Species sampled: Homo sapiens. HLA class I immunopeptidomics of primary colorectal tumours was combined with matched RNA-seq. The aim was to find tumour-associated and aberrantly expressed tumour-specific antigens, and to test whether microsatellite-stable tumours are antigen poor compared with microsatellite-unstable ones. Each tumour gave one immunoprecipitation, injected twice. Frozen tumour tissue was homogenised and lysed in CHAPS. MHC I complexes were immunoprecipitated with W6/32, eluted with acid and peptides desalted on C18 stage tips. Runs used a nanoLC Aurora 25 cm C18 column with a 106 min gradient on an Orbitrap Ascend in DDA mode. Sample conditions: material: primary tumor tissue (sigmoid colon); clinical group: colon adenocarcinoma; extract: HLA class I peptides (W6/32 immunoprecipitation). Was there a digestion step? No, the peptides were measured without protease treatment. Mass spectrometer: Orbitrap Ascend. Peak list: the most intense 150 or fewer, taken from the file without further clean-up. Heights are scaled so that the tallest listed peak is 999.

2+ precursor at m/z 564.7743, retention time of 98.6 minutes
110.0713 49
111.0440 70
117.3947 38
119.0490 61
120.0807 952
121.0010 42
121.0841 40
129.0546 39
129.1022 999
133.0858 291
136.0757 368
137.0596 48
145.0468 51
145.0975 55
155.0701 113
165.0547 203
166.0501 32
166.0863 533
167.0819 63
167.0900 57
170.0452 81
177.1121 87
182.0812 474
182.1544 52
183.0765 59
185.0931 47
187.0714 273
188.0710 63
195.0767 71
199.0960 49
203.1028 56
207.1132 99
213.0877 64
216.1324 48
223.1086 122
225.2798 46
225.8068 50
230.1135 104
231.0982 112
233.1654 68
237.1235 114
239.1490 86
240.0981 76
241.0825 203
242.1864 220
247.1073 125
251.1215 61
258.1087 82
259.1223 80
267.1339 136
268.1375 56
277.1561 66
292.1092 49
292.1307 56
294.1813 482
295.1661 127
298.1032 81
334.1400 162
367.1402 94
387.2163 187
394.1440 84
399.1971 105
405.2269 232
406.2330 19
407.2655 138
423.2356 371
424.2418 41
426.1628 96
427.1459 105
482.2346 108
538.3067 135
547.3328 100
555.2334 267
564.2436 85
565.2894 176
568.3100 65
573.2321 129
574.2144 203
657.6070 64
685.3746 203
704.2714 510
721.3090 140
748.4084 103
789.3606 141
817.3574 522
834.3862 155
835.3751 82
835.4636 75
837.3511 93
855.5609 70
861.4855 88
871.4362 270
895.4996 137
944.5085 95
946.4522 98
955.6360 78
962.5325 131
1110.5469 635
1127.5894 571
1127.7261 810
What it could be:
1. QEGEFMLKF | 0.99
Modified residues: none; Chemical formula: C52H77N11O15S; Precursor error: +1.7 ppm; Explained intensity: 33%; Backbone bonds with an ion: 6 of 8; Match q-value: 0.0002; Protein match: Tripartite motif-containing protein 2 (TRIM2, Q9C040); Taxon: Homo sapiens; Observed mass: 1127.534 Da; Residues the ladder does not order: Q1-E2, G3-E4
What each peak is: 120.0807 (immonium F); 121.0841 (immonium F isotope); 166.0863 (y1); 167.0900 (y1 isotope); 230.1135 (a2); 240.0981 (b2-H2O); 241.0825 (b2-NH3); 258.1087 (b2); 277.1561 (y2-NH3); 294.1813 (y2); 298.1032 (b3-NH3); 334.1400 (internal GEF); 399.1971 (y6-NH3^2); 407.2655 (y3); 426.1628 (b4-H2O); 427.1459 (b4-NH3); 482.2346 (b8^2); 538.3067 (y4); 573.2321 (b5-H2O); 574.2144 (b5-NH3); 685.3746 (y5); 704.2714 (b6-H2O); 817.3574 (b7-H2O); 871.4362 (y7)